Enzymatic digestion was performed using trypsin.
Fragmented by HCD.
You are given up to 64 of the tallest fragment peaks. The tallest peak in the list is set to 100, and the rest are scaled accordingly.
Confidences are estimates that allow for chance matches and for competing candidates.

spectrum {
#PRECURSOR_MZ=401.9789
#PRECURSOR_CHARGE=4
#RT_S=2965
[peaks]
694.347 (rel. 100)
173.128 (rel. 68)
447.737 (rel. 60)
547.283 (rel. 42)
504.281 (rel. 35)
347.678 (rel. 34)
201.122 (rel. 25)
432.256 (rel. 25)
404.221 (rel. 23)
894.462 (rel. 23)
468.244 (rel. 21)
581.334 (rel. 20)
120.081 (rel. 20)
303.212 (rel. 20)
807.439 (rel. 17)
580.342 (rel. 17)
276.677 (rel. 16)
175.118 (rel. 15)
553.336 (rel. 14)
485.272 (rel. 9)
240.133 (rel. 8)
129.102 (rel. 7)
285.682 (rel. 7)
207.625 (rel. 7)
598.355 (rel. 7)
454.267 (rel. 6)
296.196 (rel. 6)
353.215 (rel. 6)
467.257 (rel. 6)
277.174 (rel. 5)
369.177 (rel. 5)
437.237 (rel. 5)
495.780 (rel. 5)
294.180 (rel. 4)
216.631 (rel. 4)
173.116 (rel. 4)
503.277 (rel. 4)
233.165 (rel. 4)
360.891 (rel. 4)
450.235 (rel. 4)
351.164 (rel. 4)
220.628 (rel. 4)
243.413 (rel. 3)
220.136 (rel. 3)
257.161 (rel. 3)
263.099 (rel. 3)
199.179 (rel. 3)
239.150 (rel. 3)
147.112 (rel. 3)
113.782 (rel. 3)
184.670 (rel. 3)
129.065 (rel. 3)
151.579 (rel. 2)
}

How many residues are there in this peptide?
It has 13 residues.

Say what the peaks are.
120.081 b_2-H2O^2+; 173.128 internal-LS-CO; 175.118 y_1; 201.122 internal-LS; 207.625 y_3-H2O^2+; 216.631 y_3^2+; 239.150 b_2-H2O; 240.133 b_2-NH3; 257.161 b_2; 303.212 y_2; 347.678 y_5^2+; 369.177 b_3-NH3; 404.221 y_6^2+; 432.256 y_3; 447.737 y_7^2+; 467.257 b_4-H2O; 468.244 b_4-NH3; 485.272 b_4; 504.281 y_8^2+; 547.283 y_4; 580.342 b_5-H2O; 581.334 b_5-NH3; 598.355 b_5; 694.347 y_5; 807.439 y_6; 894.462 y_7

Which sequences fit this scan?
- QKEVLLSLFDEKR, 0.99

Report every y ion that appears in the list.
y1, y2, y3, y4, y5, y6, y7 and y8.

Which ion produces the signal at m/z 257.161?
The ion at m/z 257.161 is b_2, corresponding to the first 2 residues (QK), charge 1+.

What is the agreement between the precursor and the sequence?
The expected m/z is 401.9806, making the error -4.3 ppm.